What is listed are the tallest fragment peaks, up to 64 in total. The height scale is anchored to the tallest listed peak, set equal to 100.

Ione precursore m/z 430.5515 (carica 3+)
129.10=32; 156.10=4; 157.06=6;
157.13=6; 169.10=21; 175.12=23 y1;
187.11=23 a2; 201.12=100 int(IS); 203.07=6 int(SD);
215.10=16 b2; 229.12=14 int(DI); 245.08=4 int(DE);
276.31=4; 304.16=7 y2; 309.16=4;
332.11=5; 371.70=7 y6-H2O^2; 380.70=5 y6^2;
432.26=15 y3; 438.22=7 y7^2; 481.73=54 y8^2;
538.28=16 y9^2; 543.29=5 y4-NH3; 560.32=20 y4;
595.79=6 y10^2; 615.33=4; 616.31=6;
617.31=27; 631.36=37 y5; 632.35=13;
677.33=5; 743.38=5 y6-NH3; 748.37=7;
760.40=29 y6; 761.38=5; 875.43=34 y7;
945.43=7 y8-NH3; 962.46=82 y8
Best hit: VDISDEAQKER (high)
Molecular formula: C52H88N16O22; Calculated monoisotopic mass: 1288.6259 Da; Precursor mass error: +5.2 ppm; Share of listed intensity explained: 78%; Neutral mass: 1288.633 Da; Stretches of unproven order: none

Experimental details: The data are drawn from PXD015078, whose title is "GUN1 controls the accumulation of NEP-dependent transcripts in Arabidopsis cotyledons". The origin of the sample is Arabidopsis thaliana. The proteins underwent trypsin digestion. For these measurements the instrument was Q Exactive.